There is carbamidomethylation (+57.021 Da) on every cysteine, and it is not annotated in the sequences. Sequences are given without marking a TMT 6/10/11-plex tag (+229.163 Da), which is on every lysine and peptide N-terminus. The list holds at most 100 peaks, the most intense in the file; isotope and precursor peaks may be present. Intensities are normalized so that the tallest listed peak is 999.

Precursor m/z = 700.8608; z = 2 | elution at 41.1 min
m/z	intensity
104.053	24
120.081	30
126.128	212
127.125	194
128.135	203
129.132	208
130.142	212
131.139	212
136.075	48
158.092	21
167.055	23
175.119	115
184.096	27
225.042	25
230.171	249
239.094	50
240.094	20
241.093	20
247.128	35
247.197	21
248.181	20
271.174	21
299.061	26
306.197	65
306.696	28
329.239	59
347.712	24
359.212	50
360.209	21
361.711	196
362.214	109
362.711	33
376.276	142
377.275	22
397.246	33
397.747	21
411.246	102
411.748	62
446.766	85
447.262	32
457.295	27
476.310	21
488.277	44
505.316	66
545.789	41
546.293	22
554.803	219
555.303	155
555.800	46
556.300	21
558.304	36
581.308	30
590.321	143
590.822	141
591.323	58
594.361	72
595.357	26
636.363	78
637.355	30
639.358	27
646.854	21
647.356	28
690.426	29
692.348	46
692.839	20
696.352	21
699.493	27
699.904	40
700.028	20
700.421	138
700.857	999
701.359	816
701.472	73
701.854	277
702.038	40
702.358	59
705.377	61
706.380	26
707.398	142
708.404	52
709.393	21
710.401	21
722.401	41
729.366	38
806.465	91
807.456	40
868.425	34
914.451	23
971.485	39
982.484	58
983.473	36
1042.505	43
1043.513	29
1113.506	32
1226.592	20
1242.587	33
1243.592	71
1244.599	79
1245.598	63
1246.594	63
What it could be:
* EQAFYNMLR, 99%
Modified residues: only the fixed ones; Theoretical neutral mass: 1399.7121 Da; Precursor error: -3.6 ppm; Bond coverage: 8 of 8; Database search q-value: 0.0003; Protein's organism: Mus musculus; Measured neutral mass: 1399.707 Da
Annotation:
mz,ion
104.053,Imm-M
120.081,Imm-F
126.128,tag reporter
127.125,tag reporter
128.135,tag reporter
129.132,tag reporter
130.142,tag reporter
131.139,tag reporter
136.075,Imm-Y
158.092,y1-NH3
175.119,y1
230.171,cleaved tag
271.174,y2-NH3
359.212,b1
558.304,b3
692.348,p-NH3^2
696.352,y5
700.857,p^2
701.359,p^2 13C
701.854,p^2 13C2
702.358,p^2 13C3
705.377,b4
706.380,b4 13C
868.425,b5
914.451,y7
982.484,b6
1042.505,y8
1043.513,y8 13C
1113.506,b7
1226.592,b8

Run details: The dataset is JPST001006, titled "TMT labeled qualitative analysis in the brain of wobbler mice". The analysed material came from Mus musculus. Recorded for this sample: material: brain; tmt mix: wobbler and wild type; fraction: 12. Enzyme used for proteolysis: trypsin. Note that the instrument was Q Exactive.